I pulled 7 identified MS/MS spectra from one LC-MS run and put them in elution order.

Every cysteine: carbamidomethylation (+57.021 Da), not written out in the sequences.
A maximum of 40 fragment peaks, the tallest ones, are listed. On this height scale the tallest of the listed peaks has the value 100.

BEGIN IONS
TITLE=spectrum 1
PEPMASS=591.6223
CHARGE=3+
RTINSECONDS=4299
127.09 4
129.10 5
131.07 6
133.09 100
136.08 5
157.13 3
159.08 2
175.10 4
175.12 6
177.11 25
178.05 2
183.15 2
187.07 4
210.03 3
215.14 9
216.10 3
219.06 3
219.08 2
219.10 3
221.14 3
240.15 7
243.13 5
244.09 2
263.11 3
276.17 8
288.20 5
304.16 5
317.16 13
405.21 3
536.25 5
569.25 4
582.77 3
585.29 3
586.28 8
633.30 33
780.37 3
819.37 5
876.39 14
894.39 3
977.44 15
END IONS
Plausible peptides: {"IEGK[+43.0058]DPLTGGEPMETR": 0.85, "other": 0.15}
Precursor mass error: +2.3 ppm
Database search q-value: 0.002
Identified fragments: y1 at 175.12, y2 at 276.17, y3 at 405.21, y4 at 536.25, y5 at 633.30, y5(2+) at 317.16, y7 at 819.37, y8 at 876.39, y9 at 977.44, b2 at 243.13, b5 at 586.28, y11-18(2+) at 585.29, b5-17 at 569.25, a2 at 215.14, internal TGG at 216.10, internal GGE at 244.09

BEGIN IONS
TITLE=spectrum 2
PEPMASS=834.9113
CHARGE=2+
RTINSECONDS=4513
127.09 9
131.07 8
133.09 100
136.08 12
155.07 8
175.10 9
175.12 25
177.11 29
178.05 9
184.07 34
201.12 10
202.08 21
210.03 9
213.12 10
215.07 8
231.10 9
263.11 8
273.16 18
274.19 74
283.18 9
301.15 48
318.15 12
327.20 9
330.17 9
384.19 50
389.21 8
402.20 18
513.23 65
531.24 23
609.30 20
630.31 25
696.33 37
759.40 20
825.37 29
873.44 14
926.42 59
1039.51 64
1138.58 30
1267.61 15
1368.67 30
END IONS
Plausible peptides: {"[+43.0058]-SAVTEVLTESGYDVR": 0.90}
Precursor mass error: +4.7 ppm
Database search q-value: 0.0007
Identified fragments: y1 at 175.12, y2 at 274.19, y3 at 389.21, y5 at 609.30, y6 at 696.33, y7 at 825.37, y8 at 926.42, y9 at 1039.51, y10 at 1138.58, y11 at 1267.61, y12 at 1368.67, b2 at 202.08, b3 at 301.15, b4 at 402.20, b5 at 531.24, b6 at 630.31, b2-18 at 184.07, b4-18 at 384.19, b5-18 at 513.23, a3 at 273.16, internal VT at 201.12, internal TE at 231.10, internal VTE at 330.17, Y immonium at 136.08

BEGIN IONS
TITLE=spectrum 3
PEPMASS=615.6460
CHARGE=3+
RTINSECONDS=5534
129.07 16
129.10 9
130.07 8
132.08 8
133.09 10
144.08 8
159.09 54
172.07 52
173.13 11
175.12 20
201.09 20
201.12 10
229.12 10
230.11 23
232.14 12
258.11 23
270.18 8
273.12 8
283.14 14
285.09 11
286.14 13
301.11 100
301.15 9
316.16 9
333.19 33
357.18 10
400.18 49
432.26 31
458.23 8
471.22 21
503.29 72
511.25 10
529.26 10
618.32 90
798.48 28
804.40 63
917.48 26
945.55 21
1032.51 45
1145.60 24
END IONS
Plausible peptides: {"[+43.0058]-GAEVATQIDLWDAVTGR": 0.85, "other": 0.15}
Precursor mass error: +5.3 ppm
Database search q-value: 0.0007
Identified fragments: y1 at 175.12, y2 at 232.14, y3 at 333.19, y4 at 432.26, y5 at 503.29, y6 at 618.32, y7 at 804.40, y8 at 917.48, y9 at 1032.51, y10 at 1145.60, b2 at 172.07, b3 at 301.11, b4 at 400.18, b5 at 471.22, y3-17 at 316.16, y6-17(2+) at 301.15, a2 at 144.08, a3 at 273.12, internal VT-28 at 173.13, internal AE at 201.09, internal VT at 201.12, internal EV at 229.12, internal TQ at 230.11, internal DAV at 286.14, internal QID at 357.18, internal TQID at 458.23, W immonium at 159.09

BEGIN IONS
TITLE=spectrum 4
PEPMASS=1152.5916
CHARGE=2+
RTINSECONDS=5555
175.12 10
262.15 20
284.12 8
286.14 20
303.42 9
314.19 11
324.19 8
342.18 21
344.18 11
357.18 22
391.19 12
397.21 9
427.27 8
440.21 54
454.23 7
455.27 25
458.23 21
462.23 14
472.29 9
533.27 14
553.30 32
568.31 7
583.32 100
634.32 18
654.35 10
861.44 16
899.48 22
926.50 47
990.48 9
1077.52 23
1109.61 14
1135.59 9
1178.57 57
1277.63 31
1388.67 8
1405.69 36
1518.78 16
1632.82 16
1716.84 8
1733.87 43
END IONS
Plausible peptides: {"[+43.0058]-LEATITNLQVTSENLTAAESR": 0.85, "other": 0.15}
Precursor mass error: +3.5 ppm
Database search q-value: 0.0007
Identified fragments: y1 at 175.12, y2 at 262.15, y3 at 391.19, y4 at 462.23, y5 at 533.27, y6 at 634.32, y8 at 861.44, y9 at 990.48, y10 at 1077.52, y11 at 1178.57, y12 at 1277.63, y13 at 1405.69, y14 at 1518.78, y15 at 1632.82, y16 at 1733.87, b2 at 286.14, b3 at 357.18, b4 at 458.23, b8 at 899.48, y13-17 at 1388.67, y16-17 at 1716.84, b4-18 at 440.21, b5-18 at 553.30, b6-18 at 654.35

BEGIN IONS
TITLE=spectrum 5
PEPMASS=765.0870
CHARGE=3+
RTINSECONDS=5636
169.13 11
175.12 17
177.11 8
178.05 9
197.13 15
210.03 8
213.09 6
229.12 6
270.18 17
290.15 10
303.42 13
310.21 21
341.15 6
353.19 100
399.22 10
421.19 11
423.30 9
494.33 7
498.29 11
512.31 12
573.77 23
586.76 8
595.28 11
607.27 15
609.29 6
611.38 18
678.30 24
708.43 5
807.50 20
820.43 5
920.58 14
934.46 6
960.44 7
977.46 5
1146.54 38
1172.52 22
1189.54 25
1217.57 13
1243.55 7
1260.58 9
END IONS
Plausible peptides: {"VGLVEIPVLIAPDQK[+43.0058]AWMDR": 0.90}
Precursor mass error: +4.0 ppm
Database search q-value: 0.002
Identified fragments: y1 at 175.12, y2 at 290.15, y3 at 421.19, y4 at 607.27, y5 at 678.30, y7 at 977.46, y9 at 1189.54, y9(2+) at 595.28, y10 at 1260.58, b3 at 270.18, b5 at 498.29, b6 at 611.38, b7 at 708.43, b8 at 807.50, b9 at 920.58, y7-17 at 960.44, y9-17 at 1172.52, y9-17(2+) at 586.76, y10-17 at 1243.55, internal PV-28 at 169.13, internal PV at 197.13, internal PD at 213.09, internal VE at 229.12, internal IPV at 310.21, internal PDQ at 341.15, internal GLVE at 399.22, internal IPVL at 423.30, internal PVLIA at 494.33

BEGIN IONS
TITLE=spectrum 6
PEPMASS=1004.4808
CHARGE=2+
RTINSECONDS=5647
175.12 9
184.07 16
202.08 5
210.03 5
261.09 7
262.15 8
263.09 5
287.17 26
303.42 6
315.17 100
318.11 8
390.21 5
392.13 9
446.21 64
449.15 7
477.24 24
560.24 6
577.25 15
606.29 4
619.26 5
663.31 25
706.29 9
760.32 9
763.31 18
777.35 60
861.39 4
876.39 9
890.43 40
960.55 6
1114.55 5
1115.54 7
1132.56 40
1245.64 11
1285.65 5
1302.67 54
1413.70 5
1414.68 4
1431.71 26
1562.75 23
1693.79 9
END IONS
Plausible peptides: {"[+43.0058]-TGLMMEGLELINGESQSR": 0.90}
Precursor mass error: +3.4 ppm
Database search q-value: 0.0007
Identified fragments: y1 at 175.12, y2 at 262.15, y3 at 390.21, y4 at 477.24, y5 at 606.29, y6 at 663.31, y7 at 777.35, y8 at 890.43, y10 at 1132.56, y11 at 1245.64, y12 at 1302.67, y13 at 1431.71, y14 at 1562.75, y15 at 1693.79, b2 at 202.08, b3 at 315.17, b4 at 446.21, b5 at 577.25, b6 at 706.29, b7 at 763.31, b8 at 876.39, y7-17 at 760.32, y10-18 at 1114.55, y10-17 at 1115.54, y12-17 at 1285.65, y13-18 at 1413.70, y13-17 at 1414.68, b2-18 at 184.07, a3 at 287.17, internal ME at 261.09, internal MM at 263.09, internal MEG at 318.11, internal MME at 392.13, internal MMEG at 449.15

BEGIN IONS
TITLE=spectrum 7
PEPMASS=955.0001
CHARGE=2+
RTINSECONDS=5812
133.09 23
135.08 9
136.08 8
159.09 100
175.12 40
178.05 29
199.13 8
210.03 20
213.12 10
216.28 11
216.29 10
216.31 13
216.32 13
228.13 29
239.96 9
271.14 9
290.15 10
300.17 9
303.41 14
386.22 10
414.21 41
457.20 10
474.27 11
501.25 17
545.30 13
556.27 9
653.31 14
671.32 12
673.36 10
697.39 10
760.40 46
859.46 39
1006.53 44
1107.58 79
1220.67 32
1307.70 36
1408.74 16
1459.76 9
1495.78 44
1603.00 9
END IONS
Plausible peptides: {"[+43.0058]-ALWSTSLTFVSQAALDR": 0.85, "other": 0.15}
Precursor mass error: +6.0 ppm
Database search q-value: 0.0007
Identified fragments: y1 at 175.12, y2 at 290.15, y4 at 474.27, y5 at 545.30, y6 at 673.36, y7 at 760.40, y8 at 859.46, y9 at 1006.53, y10 at 1107.58, y11 at 1220.67, y12 at 1307.70, y13 at 1408.74, y14 at 1495.78, b2 at 228.13, b3 at 414.21, b4 at 501.25, b6-18 at 671.32, a3 at 386.22, internal QAA at 271.14, internal LW at 300.17, W immonium at 159.09

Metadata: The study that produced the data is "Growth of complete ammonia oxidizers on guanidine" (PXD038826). Taxon: Candidatus Nitrospira inopinata. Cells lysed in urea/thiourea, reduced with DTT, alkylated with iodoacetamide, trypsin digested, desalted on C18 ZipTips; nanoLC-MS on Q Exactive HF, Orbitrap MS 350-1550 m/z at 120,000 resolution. Digested with trypsin. The fragmentation method was HCD, and the measurements were made on Q Exactive HF.